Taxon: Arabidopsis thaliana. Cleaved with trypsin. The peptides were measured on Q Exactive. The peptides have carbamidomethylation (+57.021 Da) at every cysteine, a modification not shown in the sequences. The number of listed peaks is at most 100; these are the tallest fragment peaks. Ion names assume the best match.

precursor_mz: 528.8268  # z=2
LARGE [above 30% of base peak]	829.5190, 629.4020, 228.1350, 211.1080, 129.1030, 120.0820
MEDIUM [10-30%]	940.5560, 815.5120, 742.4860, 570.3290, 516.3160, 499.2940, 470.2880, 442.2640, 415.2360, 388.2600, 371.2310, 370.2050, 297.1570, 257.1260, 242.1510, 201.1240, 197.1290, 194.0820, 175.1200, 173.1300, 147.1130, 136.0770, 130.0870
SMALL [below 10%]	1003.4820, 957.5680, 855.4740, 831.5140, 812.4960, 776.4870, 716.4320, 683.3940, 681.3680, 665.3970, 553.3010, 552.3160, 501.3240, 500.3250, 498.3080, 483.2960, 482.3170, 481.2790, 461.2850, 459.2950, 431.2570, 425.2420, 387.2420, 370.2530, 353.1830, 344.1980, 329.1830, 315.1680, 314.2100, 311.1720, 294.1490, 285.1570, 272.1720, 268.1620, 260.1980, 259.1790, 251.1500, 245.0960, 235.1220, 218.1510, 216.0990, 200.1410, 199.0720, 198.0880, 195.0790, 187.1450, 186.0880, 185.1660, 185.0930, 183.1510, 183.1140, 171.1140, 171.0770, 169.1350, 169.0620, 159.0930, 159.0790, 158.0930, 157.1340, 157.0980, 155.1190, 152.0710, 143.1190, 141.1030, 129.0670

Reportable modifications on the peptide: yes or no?
None.

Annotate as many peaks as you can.
- 129.10: y1-H2O
- 130.09: y1-NH3
- 147.11: y1
- 173.13: SL-CO internal
- 183.11: SL-H2O internal
- 198.09: QS-H2O internal
- 200.14: a2
- 201.12: SL internal
- 211.11: b2-NH3
- 216.10: QS internal
- 228.14: b2
- 242.15: LQ internal
- 257.13: QQ internal
- 260.20: y2
- 297.16: b3-H2O
- 311.17: QSL-H2O internal
- 314.21: SLL internal
- 315.17: b3
- 329.18: QSL internal
- 371.23: y3-NH3
- 388.26: y3
- 470.29: y8-H2O²⁺
- 483.30: LLQQ internal
- 498.31: y4-H2O
- 499.29: y4-NH3
- 516.32: y4
- 629.40: y5
- 742.49: y6
- 812.50: y7-NH3
- 829.52: y7
- 940.56: y8-NH3

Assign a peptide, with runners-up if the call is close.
{"VQSLLQQIK": "99%"}

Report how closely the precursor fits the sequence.
Using the theoretical m/z of 528.8242, one obtains an error of +4.9 ppm.